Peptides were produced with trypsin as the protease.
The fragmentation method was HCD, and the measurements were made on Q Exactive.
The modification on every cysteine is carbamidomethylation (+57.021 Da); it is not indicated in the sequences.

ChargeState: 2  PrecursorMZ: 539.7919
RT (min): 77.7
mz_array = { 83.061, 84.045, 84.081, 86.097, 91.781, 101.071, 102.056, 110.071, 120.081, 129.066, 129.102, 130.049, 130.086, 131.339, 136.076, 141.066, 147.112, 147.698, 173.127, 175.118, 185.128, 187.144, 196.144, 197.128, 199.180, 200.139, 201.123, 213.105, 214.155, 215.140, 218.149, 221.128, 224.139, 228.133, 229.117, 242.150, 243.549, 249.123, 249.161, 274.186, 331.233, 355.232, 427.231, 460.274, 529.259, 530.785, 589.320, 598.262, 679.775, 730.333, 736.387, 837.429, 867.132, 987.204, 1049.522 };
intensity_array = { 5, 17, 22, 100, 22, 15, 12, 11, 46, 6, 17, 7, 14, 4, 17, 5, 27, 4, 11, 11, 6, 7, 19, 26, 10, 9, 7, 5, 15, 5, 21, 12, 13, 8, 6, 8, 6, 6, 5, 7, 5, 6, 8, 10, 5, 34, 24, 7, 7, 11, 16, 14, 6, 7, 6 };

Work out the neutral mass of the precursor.
Take the m/z, subtract 1.00728, multiply what remains by 2, and you get 1077.569 Da.

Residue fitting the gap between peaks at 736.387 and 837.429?
The interval measures 101.042 and matches threonine (T), residue mass 101.048.

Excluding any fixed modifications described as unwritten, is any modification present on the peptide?
Negative.

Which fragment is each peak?
86.097	imm(L/I)
120.081	imm(F)
530.785	parent-H2O(2+)
147.112	y1
197.128	int(LT-H2O)
589.320	y5
84.081	imm(K-NH3)
218.149	y2
84.045	imm(E-H2O)
129.102	y1-H2O
736.387	y6
101.071	a1
214.155	a2
837.429	y7
130.086	y1-NH3
224.139	b2-H2O
102.056	imm(E)
221.128	int(TF-CO)
730.333	b6-H2O
460.274	y4
200.139	y2-H2O
242.150	b2
201.123	y2-NH3
187.144	int(LT-CO)
249.123	int(TF)
185.128	int(IA)
215.140	int(LT)
331.233	y3

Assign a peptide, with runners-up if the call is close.
* QLTFEEIAK (prob. 0.99)

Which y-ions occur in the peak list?
y1, y2, y3, y4, y5, y6 and y7.

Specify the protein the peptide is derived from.
26S proteasome non-ATPase regulatory subunit 13 (Psmd13, Q9WVJ2), residues 290 to 298.

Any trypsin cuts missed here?
There are none.

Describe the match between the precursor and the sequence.
Referenced to the computed m/z of 539.7926, the error is -1.3 ppm.